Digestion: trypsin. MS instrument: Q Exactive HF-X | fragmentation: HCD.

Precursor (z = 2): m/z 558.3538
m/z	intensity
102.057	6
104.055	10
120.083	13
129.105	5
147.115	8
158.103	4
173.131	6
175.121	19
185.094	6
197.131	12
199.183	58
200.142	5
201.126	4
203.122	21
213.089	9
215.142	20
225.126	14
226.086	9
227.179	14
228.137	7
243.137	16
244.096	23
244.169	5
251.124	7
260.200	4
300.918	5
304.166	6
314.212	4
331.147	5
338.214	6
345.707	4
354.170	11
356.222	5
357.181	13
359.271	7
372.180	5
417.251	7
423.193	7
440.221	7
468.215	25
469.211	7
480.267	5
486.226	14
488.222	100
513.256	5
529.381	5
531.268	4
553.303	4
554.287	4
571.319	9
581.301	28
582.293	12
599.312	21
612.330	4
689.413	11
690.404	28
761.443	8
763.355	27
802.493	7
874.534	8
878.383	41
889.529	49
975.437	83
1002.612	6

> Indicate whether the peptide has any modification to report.
Yes, as follows: carbamidomethylation on C5.

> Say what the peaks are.
147.115 (y1) | 260.200 (y2) | 359.271 (y3) | 529.381 (y5) | 689.413 (y6) | 802.493 (y7) | 889.529 (y8) | 1002.612 (y9) | 227.179 (b2) | 314.212 (b3) | 129.105 (y1-H2O) | 199.183 (a2)

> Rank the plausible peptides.
  IISLC[Carbamidomethyl]GIVIK	0.99